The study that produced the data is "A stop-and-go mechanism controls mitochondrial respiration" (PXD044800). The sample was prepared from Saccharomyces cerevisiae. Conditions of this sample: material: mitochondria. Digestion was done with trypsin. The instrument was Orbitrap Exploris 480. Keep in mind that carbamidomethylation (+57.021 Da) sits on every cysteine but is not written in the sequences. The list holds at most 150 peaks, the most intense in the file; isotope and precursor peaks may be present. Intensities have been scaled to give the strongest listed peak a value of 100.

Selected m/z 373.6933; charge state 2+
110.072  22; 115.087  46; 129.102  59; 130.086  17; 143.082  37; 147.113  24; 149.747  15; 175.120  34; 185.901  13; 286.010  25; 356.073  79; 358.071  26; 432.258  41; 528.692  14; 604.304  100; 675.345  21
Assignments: 115.09: a2 | 143.08: b2 | 175.12: y1 | 432.26: y4 | 604.30: y6 | 675.35: y7
Hits:
1. AAGDAVSR (0.99)
PTMs: none | Precursor error: +0.2 ppm | Bonds covered: 4 of 7 | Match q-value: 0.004 | Observed mass: 745.372 Da | Residues whose order the peaks leave open: G3-D4, A5-S7